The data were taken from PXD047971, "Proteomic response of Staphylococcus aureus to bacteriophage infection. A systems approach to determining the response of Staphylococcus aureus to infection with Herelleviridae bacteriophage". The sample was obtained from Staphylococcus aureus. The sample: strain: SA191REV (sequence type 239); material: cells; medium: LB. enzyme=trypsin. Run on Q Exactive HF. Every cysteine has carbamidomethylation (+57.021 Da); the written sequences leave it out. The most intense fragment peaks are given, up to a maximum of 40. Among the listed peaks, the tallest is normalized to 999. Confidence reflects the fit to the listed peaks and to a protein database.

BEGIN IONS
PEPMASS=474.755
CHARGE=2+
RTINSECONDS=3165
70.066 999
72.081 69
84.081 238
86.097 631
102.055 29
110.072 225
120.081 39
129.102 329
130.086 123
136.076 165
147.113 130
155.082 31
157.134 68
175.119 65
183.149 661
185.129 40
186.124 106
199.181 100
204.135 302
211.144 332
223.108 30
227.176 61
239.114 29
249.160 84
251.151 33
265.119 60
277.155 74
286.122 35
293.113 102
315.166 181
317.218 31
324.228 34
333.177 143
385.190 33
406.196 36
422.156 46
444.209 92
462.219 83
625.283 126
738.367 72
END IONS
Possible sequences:
* PLIYEEGK | 0.99
Modifications: none
Formula: C44H69N9O14
Share of listed intensity explained: 88%
Cleavages seen: 6 of 7
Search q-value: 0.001
Protein: Aerobic glycerol-3-phosphate dehydrogenase (glpD, Q99UH2)
Species: Staphylococcus aureus
Order not fixed by the main ion series: P1-L2
What each peak is: imm. P at 70.066; imm. K-NH3 at 84.081; imm. L/I at 86.097; imm. E at 102.055; y1-H2O+ at 129.102; y1-NH3+ at 130.086; imm. Y at 136.076; y1+ at 147.113; a2+ at 183.149; y2-H2O+ at 186.124; internal LI-CO at 199.181; y2+ at 204.135; b2+ at 211.144; internal LI at 227.176; internal IY-CO at 249.160; internal YE-CO at 265.119; internal IY at 277.155; internal YE at 293.113; y3-H2O+ at 315.166; b3+ at 324.228; y3+ at 333.177; internal IYE at 406.196; internal YEE at 422.156; y4-H2O+ at 444.209; y4+ at 462.219; y5+ at 625.283; y6+ at 738.367